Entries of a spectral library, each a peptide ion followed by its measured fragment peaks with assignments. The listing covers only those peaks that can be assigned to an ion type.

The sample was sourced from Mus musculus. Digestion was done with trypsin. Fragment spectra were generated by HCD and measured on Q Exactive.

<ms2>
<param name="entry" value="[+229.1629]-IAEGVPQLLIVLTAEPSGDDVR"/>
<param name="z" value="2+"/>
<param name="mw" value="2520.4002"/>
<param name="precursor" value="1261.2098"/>
<Mz>158.0926 175.1192 198.1240 226.1187 230.1704 257.1606 274.1874 315.2595 339.2033 343.2544 357.1400 386.2957 389.2141 414.2917 452.2871 472.1676 515.3403 543.3342 565.3710 600.3557 664.4418 671.4291 699.4241 745.3482 856.3792 924.5354 945.4290 1037.6204 1046.4746 1150.7080 1159.5602 1258.6227 1371.7162 1484.7898 1485.7812 1822.9857 1823.9939</Mz>
<intensity>3 22 1 14 70 4 71 25 12 41 2 4 9 27 7 4 10 33 3 100 3 35 42 22 1 6 3 2 2 4 2 3 3 1 1 5 9</intensity>
<annotation>"y1-17" "y1" "PQ-28 internal" "PQ internal" "whole tag" "y2-17" "y2" "a1" "PQL internal" "b1" "PSGD internal" "a2" "y3" "b2" "PQLL internal" "PSGDD internal" "a3" "b3" "PQLLI internal" "b4" "PQLLIV internal" "a5" "b5" "y7" "y8-18" "b7" "y9" "b8" "y10" "b9" "y11" "y12" "y13" "y14" "y14 13C" "y17" "y17 13C"</annotation>
</ms2>
Certainty: 99%

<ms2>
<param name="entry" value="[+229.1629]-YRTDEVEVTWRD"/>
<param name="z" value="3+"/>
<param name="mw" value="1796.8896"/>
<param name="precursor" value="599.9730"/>
<Mz>102.0555 112.0875 136.0760 159.0919 230.1705 273.1195 275.1710 290.1469 383.2088 393.2339 447.7309 476.2270 497.2651 532.3087 561.7865 577.2740 611.3236 652.8395 661.8419 676.3425 748.3835 805.3841 877.4255 904.4553 1033.4945 1122.5630</Mz>
<intensity>28 18 18 59 91 17 13 7 100 12 22 10 8 11 38 20 17 12 7 19 24 11 18 11 8 8</intensity>
<annotation>"immonium E" "immonium R-17" "immonium Y" "immonium W" "whole tag" "y2-17" "b2(2+)" "y2" "b4(2+)" "b1" "b5(2+)" "y3" "b6(2+)" "b2-17" "b7(2+)" "y4" "b8(2+)" "b9-18(2+)" "b9(2+)" "y5" "b4-17" "y6" "b5-17" "y7" "y8" "b7"</annotation>
</ms2>
Certainty: 99%